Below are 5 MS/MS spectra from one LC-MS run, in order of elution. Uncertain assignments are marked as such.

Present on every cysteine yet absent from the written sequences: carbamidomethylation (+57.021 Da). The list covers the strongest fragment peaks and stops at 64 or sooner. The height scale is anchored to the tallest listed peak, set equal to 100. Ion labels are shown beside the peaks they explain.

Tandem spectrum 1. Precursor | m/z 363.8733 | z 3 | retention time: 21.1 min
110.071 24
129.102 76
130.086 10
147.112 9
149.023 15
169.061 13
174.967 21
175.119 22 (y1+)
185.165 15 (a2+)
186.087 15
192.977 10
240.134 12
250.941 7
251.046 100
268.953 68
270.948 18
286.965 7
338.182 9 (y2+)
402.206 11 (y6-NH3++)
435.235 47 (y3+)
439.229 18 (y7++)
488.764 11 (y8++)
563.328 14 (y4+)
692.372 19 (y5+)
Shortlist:
- IVGQEKPYR (99%)

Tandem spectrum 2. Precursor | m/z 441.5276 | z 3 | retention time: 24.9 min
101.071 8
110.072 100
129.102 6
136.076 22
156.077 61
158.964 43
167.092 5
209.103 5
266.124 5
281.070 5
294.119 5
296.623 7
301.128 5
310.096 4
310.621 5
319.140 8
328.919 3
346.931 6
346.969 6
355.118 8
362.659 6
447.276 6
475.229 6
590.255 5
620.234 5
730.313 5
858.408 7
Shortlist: unidentified

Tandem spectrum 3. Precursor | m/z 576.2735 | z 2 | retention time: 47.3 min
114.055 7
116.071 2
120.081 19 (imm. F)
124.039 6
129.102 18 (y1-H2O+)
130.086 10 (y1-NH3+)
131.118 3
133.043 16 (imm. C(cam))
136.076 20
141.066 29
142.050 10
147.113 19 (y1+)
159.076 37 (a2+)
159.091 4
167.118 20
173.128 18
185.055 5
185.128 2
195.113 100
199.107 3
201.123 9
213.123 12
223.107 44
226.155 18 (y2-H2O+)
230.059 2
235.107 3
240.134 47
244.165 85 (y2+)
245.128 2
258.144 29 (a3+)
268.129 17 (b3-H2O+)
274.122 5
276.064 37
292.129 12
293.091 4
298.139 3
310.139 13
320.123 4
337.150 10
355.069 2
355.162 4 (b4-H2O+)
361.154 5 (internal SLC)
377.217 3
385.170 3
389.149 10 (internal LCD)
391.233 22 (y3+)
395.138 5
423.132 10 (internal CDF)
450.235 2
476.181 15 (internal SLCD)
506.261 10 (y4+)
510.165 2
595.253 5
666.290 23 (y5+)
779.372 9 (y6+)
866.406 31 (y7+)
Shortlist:
- GEVSLCDFPK (99%)

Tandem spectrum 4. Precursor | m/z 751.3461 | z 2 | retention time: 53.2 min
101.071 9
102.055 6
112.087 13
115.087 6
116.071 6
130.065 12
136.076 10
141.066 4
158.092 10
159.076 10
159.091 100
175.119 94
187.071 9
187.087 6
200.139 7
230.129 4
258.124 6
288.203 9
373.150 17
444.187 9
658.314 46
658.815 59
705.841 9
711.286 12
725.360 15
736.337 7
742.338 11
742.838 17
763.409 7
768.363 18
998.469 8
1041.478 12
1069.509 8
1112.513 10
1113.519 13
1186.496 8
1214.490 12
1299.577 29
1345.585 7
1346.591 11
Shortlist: no reliable match

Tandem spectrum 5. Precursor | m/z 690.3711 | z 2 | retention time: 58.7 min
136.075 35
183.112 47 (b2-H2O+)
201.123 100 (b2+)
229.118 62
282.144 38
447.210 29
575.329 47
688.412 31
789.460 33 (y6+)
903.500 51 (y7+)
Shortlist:
- LSFENIMEKLR (85%)
- something else (15%)

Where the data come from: Taxon: Mus musculus. Experimental condition: strain: CD1; material: plasma; extract: heparin-bound fraction; health: normal pancreas. Protease: trypsin. Which instrument? Q Exactive.